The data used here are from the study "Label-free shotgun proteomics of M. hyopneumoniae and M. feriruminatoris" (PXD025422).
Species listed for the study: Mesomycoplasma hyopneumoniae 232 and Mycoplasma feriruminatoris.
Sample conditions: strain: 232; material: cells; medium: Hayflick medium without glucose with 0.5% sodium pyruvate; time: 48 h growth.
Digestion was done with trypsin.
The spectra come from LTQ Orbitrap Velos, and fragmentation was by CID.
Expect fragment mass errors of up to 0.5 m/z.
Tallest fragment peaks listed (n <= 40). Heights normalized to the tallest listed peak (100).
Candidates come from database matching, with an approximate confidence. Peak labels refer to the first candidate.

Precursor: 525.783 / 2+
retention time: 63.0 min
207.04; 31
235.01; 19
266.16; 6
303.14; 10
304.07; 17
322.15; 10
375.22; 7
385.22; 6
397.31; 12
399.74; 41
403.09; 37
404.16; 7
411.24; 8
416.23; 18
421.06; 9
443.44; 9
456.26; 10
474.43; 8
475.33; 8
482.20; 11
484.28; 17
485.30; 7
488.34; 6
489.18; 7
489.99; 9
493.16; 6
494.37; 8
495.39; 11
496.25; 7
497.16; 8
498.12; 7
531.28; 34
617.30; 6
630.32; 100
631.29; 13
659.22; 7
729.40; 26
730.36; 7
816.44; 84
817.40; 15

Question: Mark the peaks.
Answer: [(303.14, "y2 +QR"), (416.23, "y3 +I"), (531.28, "y4 +D"), (266.16, "y4++"), (630.32, "y5 +V"), (729.40, "y6 +V"), (816.44, "y7 +S"), (482.20, "y8++ +F"), (235.01, "b2 +SF"), (322.15, "b3 +S"), (421.06, "b4 +V"), (399.74, "y7-H2O++"), (304.07, "b3-H2O"), (403.09, "b4-H2O"), (617.30, "b6-H2O"), (207.04, "a2"), (631.29, "y5 13C"), (817.40, "y7 13C")]

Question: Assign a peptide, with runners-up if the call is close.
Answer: SFSVVDIQR
Reliability: confident

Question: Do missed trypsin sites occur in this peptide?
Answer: None.

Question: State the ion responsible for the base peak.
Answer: m/z 630.32, ion y5, the last 5 residues (VDIQR), charge 1+.

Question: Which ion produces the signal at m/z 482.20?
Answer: m/z 482.20 is identified as y8++, representing the last 8 residues (FSVVDIQR), charge 2+.

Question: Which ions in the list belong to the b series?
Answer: b2, b3 and b4.